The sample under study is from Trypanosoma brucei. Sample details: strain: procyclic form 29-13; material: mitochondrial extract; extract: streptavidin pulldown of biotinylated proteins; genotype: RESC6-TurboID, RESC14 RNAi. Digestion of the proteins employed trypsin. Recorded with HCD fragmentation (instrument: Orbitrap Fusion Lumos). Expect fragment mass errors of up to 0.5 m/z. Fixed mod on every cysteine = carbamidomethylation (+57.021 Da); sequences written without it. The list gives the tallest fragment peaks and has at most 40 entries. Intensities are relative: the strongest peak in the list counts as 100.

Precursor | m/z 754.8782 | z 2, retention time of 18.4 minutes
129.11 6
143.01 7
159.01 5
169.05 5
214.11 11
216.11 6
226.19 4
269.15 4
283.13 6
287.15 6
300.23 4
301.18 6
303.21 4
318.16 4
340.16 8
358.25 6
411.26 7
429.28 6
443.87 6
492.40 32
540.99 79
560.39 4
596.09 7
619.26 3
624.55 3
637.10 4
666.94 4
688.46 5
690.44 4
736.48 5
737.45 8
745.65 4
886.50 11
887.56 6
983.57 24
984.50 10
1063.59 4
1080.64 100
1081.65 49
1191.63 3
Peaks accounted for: [(1080.64, "y9+"), (540.99, "y9++"), (1081.65, "y9+ iso1"), (492.40, "y8++"), (983.57, "y8+"), (886.50, "y7+"), (214.11, "b3+"), (984.50, "y8+ iso1"), (143.01, "b2+"), (411.26, "b5-H2O+"), (301.18, "b4+"), (887.56, "y7+ iso1"), (443.87, "y7++"), (429.28, "b5+"), (283.13, "b4-H2O+"), (688.46, "y5+"), (303.21, "y2+"), (560.39, "y4+"), (1063.59, "y9-NH3+"), (1191.63, "y10-NH3+")]
Proposed peptide: AAASQPPPTQQEQR - 99%
Precursor error: +2.6 ppm
Intensity explained: 79%
Bonds covered: 9 of 13
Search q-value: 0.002
Protein match: NADH dehydrogenase [ubiquinone] flavoprotein 1, mitochondrial (Tb05.29K2.470, Q57VW8)
Precursor neutral mass: 1507.742 Da
Termini: one end was not made by the enzyme
Order not fixed by the main ion series: P8-T9, Q11-E12, Q13-R14